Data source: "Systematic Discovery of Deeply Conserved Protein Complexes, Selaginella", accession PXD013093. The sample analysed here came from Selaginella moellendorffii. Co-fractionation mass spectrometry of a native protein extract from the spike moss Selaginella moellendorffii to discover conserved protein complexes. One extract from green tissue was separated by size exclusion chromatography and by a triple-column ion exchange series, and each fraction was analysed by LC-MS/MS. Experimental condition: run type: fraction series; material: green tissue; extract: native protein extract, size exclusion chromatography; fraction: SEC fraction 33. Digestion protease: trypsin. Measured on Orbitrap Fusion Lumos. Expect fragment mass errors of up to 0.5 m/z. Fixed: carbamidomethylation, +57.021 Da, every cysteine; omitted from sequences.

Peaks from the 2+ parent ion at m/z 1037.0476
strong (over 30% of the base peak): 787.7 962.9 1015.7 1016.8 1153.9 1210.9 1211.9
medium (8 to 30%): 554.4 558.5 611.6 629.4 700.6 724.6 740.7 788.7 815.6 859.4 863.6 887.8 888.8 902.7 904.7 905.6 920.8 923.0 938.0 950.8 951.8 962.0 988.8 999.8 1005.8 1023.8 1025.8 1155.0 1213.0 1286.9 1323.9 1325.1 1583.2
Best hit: YQSIEELGLPQDAAQGLLK (90%)
Formula: C92H149N23O31 | Precursor error: +0.8 ppm | Share of listed intensity explained: 54% | Backbone bonds with an ion: 7 of 18 | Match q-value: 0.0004 | Source protein: PsbP C-terminal domain-containing protein (SELMODRAFT_47401, D8S758) | Location: 53-71 | Organism: Selaginella moellendorffii | Precursor neutral mass: 2072.081 Da
Peak labels: 558.5 = y5 | 611.6 = y6-H2O | 629.4 = y6 | 700.6 = y7 | 815.6 = y8 | 863.6 = b7 | 902.7 = b8-H2O | 1015.7 = b9-H2O | 1016.8 = b9-H2O 13C | 1023.8 = y10-NH3 | 1153.9 = y11 | 1155.0 = y11 13C | 1210.9 = y12 | 1211.9 = y12 13C | 1323.9 = y13 | 1325.1 = y13 13C